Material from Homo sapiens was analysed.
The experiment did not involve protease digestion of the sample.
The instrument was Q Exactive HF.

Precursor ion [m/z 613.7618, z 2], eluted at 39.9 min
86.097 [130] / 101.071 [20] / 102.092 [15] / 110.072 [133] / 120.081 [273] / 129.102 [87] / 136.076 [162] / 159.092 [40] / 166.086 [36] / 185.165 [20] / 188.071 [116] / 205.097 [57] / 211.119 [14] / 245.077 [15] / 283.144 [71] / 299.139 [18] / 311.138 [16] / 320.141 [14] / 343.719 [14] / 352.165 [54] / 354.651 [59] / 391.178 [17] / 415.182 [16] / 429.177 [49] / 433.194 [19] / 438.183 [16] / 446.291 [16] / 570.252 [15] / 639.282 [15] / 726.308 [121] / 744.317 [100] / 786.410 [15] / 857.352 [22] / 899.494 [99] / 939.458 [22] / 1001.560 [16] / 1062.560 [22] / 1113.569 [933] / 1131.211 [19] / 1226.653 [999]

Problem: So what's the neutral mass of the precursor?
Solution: Neutral mass: 1225.509 Da; formula: (m/z − 1.00728) × 2.

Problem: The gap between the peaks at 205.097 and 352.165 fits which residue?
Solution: The step is 147.068; phenylalanine (F) has residue mass 147.068 and matches it.

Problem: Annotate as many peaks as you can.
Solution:
y1 +W 205.097
y2 +F 352.165
b4 433.194
b5 +H 570.252
b7 +SS 744.317
b8^2 +M 438.183
b4-H2O 415.182
b6-H2O^2 320.141
b7-H2O 726.308
b8-H2O 857.352
b8-H2O^2 429.177
a2 211.119
imm H 110.072
imm F 120.081
imm W 159.092

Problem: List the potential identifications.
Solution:
1) HTGHHSSMFW: very high

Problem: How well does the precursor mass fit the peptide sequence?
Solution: From the calculated m/z, 613.7616, an error of +0.3 ppm follows.